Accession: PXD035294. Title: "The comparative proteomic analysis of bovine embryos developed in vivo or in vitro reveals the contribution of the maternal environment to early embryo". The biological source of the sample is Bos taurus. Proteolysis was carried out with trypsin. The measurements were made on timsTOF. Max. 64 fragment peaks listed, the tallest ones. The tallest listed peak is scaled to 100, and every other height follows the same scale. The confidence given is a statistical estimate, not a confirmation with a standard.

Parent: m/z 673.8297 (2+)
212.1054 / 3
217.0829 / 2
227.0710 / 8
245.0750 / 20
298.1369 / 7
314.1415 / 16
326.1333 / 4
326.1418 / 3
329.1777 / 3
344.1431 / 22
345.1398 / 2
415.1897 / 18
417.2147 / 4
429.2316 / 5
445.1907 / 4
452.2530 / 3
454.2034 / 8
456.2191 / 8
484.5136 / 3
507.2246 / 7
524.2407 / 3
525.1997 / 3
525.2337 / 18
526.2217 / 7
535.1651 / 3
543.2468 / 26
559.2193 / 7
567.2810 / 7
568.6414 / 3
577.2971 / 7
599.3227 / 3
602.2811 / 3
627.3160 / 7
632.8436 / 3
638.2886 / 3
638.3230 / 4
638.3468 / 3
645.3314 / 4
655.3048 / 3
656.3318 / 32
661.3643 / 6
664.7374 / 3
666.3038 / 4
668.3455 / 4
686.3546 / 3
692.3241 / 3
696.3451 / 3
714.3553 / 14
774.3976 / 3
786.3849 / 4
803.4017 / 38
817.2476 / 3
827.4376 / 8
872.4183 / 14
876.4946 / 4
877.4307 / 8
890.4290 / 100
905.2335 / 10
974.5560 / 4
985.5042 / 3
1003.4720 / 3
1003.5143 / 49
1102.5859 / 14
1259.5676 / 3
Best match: EDVLSFIQTHSA (prob. 0.99)
Formula: C59H91N15O21
Matched intensity: 66%
Cleavages seen: 8 of 11
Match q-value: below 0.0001
Species: Bos taurus
Peaks accounted for:
212.1054 / 3 (?)
217.0829 / 2 (a2)
227.0710 / 8 (?)
245.0750 / 20 (b2)
298.1369 / 7 (?)
314.1415 / 16 (y3)
326.1333 / 4 (b3-H2O)
326.1418 / 3 (int. THS)
329.1777 / 3 (?)
344.1431 / 22 (b3)
345.1398 / 2 (?)
415.1897 / 18 (y4)
417.2147 / 4 (?)
429.2316 / 5 (?)
445.1907 / 4 (?)
452.2530 / 3 (?)
454.2034 / 8 (int. QTHS)
456.2191 / 8 (?)
484.5136 / 3 (?)
507.2246 / 7 (?)
524.2407 / 3 (?)
525.1997 / 3 (?)
525.2337 / 18 (y5-H2O)
526.2217 / 7 (y5-NH3)
535.1651 / 3 (?)
543.2468 / 26 (y5)
559.2193 / 7 (?)
567.2810 / 7 (?)
568.6414 / 3 (?)
577.2971 / 7 (?)
599.3227 / 3 (?)
602.2811 / 3 (?)
627.3160 / 7 (?)
632.8436 / 3 (?)
638.2886 / 3 (?)
638.3230 / 4 (y6-H2O)
638.3468 / 3 (?)
645.3314 / 4 (?)
655.3048 / 3 (?)
656.3318 / 32 (y6)
661.3643 / 6 (?)
664.7374 / 3 (?)
666.3038 / 4 (?)
668.3455 / 4 (?)
686.3546 / 3 (?)
692.3241 / 3 (?)
696.3451 / 3 (?)
714.3553 / 14 (?)
774.3976 / 3 (?)
786.3849 / 4 (?)
803.4017 / 38 (y7)
817.2476 / 3 (?)
827.4376 / 8 (?)
872.4183 / 14 (y8-H2O)
876.4946 / 4 (?)
877.4307 / 8 (?)
890.4290 / 100 (y8)
905.2335 / 10 (?)
974.5560 / 4 (?)
985.5042 / 3 (y9-H2O)
1003.4720 / 3 (?)
1003.5143 / 49 (y9)
1102.5859 / 14 (y10)
1259.5676 / 3 (?)